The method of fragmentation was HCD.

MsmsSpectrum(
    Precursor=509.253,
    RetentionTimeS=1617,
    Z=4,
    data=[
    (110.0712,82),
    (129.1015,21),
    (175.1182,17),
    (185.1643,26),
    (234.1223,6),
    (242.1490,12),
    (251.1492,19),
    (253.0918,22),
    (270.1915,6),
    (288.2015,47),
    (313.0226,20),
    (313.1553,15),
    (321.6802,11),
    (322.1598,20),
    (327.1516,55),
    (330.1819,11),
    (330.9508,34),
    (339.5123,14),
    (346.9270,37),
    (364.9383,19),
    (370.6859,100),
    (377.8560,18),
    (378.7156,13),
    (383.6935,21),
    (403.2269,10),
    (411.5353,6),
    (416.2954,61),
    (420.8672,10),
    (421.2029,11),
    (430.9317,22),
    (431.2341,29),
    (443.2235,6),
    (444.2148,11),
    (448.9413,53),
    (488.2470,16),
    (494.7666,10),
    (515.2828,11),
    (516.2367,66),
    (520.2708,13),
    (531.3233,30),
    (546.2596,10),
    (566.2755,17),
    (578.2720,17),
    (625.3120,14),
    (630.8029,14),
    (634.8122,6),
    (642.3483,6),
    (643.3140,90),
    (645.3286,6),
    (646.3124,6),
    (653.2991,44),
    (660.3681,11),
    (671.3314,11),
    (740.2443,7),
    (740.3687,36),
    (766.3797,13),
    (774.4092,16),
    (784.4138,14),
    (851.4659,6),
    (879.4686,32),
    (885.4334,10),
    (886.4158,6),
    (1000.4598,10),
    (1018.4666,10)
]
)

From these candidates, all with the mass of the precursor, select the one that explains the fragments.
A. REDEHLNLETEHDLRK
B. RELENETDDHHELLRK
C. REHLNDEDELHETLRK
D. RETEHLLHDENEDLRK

D (RETEHLLHDENEDLRK). b and y ions with a match: 2 for A, 1 for B, 1 for C and 18 for D.

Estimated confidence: 0.99
Fragment matches:
110.0712	H immonium
129.1015	y1-H2O
251.1492	HL internal
253.0918	HD internal
270.1915	LR internal
321.6802	y5-H2O^2+
327.1516	b5^2+
339.5123	b8^3+
377.8560	b9^3+
383.6935	b6^2+
416.2954	y3
420.8672	b10^3+
421.2029	b10^3+ isotope
431.2341	b7-H2O^2+
443.2235	y7-H2O^2+
488.2470	a4
516.2367	b4
531.3233	y4
566.2755	b9^2+
578.2720	y9^2+
630.8029	b10^2+
634.8122	y10^2+
642.3483	y5-H2O
653.2991	b5
660.3681	y5
766.3797	b6
774.4092	y6
851.4659	a7
879.4686	b7
885.4334	y7-H2O
886.4158	y7-NH3
1000.4598	y8-H2O
1018.4666	y8